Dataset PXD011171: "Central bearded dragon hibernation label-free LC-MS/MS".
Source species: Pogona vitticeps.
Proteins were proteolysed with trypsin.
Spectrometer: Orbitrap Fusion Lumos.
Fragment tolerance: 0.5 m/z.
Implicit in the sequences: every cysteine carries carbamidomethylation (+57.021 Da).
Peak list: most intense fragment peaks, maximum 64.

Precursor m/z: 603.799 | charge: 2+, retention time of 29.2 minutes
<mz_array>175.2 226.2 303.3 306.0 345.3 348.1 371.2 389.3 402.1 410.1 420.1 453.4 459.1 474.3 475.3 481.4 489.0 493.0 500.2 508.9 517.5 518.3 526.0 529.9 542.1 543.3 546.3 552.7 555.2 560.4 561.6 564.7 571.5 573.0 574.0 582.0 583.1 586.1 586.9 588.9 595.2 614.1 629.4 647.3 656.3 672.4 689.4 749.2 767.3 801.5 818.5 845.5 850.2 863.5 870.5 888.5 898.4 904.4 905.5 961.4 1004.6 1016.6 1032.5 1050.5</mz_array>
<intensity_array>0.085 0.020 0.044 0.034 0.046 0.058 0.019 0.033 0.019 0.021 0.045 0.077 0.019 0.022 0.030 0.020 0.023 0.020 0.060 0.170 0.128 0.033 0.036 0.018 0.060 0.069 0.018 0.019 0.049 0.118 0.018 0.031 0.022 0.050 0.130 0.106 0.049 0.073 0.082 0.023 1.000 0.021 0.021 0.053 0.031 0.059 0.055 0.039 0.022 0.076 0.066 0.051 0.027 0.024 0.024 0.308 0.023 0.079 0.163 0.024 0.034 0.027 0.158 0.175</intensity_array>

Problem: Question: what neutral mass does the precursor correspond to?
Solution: Evaluating 2 × (m/z − 1.00728) gives 1205.583 Da.

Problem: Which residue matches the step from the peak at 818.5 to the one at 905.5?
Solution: Here the gap is 87.0, a match for serine (S) with its residue mass of 87.0.

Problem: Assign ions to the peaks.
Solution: 175.2 [y1 +R], 303.3 [y2 +Q], 560.4 [y4 +TR], 689.4 [y5 +E], 345.3 [y5++], 818.5 [y6 +E], 905.5 [y7 +S], 517.5 [y8++ +K], 389.3 [b3 +(ac)-MKS], 518.3 [b4 +E], 647.3 [b5 +E], 904.4 [b7 +TR], 1032.5 [b8 +Q], 543.3 [y4-NH3], 672.4 [y5-NH3], 801.5 [y6-NH3], 888.5 [y7-NH3], 1016.6 [y8-NH3], 371.2 [b3-H2O], 500.2 [b4-H2O], 629.4 [b5-H2O], 1004.6 [a8], 595.2 [precursor-H2O++], 561.6 [y4 13C]

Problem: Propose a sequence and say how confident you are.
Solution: (ac)-MKSEETRQR
Confidence in the match: near certain
Next best: -

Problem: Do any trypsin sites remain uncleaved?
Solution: 2 left uncut: after K2 and R7.

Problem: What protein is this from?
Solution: Solute carrier family 41 member (SLC41A3, A0A6J0VGZ0), residues 1 to 9.

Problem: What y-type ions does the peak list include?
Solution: y1, y2, y4, y5, y6, y7 and y8.